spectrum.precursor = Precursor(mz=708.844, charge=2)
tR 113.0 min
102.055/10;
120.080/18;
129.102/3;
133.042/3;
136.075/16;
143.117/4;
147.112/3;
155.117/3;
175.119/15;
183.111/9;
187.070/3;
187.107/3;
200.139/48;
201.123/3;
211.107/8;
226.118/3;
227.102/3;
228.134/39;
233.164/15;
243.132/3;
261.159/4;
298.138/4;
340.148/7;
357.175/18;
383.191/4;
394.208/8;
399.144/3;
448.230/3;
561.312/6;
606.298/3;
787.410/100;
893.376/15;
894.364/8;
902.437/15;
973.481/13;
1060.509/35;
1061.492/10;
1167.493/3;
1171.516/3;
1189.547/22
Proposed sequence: NLESADPELC(+57.02)IR (prob. 0.99)
Modifications: carbamidomethylation on C10; Chemical formula: C58H97N17O22S; Calculated monoisotopic mass: 1415.6715 Da; Backbone bonds with an ion: 8 of 11; Organism: Homo sapiens; Precursor neutral mass: 1415.673 Da; Residues whose order the peaks leave open: N1-L2, P7-E8, C10-I11
Assigned peaks: y1 at 175.119, y3 at 448.230, y4 at 561.312, y6 at 787.410, y6^2 at 394.208, y7 at 902.437, y8 at 973.481, y9 at 1060.509, y10 at 1189.547, b2 at 228.134, b3 at 357.175, b2-NH3 at 211.107, b3-NH3 at 340.148, a2 at 200.139, int. AD at 187.070, int. PE at 227.102, int. LE at 243.132, immonium E at 102.055, immonium C(cam) at 133.042

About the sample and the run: Sample: Homo sapiens. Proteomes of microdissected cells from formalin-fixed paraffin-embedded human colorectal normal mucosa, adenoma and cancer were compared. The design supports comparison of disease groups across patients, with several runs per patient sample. Experimental condition: material: colorectal tissue, microdissected cells (FFPE); clinical group: normal mucosa. Fragmented by HCD.